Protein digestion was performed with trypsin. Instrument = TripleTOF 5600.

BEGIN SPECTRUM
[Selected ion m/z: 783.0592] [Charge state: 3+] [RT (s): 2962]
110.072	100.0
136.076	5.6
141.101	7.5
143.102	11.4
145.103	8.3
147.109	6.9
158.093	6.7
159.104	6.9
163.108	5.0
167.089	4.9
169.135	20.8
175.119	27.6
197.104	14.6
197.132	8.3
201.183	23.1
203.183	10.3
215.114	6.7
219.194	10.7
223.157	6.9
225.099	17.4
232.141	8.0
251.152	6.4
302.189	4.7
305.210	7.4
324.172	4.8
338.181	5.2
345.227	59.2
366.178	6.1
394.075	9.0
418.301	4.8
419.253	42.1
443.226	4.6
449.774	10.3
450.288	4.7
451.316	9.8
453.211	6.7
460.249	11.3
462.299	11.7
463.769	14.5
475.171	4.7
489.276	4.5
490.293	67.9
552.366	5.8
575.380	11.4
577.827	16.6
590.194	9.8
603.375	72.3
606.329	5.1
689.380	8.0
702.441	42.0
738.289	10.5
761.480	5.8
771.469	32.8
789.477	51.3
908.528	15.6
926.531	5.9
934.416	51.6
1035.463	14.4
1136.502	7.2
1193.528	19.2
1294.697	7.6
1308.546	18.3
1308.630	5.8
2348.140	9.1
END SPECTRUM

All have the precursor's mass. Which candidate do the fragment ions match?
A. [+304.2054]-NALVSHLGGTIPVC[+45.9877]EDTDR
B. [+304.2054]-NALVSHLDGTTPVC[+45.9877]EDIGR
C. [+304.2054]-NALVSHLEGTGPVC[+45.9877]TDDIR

The answer is B.

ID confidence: secure, 99%
Peak assignments: 110.072 [imm(H)] | 158.093 [y1-17] | 175.119 [y1] | 197.104 [SH-28 internal] | 215.114 [y2-17] | 223.157 [HL-28 internal] | 225.099 [SH internal] | 232.141 [y2] | 251.152 [HL internal] | 305.210 [tag ion] | 338.181 [SHL internal] | 345.227 [y3] | 366.178 [HLD internal] | 394.075 [C[+45.9877]ED internal] | 419.253 [b1] | 443.226 [y4-17] | 453.211 [SHLD internal] | 460.249 [y4] | 462.299 [a2] | 463.769 [b6^2+] | 475.171 [PVC[+45.9877]E internal] | 490.293 [b2] | 575.380 [a3] | 577.827 [b8^2+] | 590.194 [PVC[+45.9877]ED internal] | 603.375 [b3] | 606.329 [b9^2+] | 702.441 [b4] | 738.289 [y6] | 761.480 [a5] | 771.469 [b5-18] | 789.477 [b5] | 908.528 [b6-18] | 926.531 [b6] | 934.416 [y8] | 1035.463 [y9] | 1136.502 [y10] | 1193.528 [y11] | 1294.697 [b10-18] | 1308.546 [y12]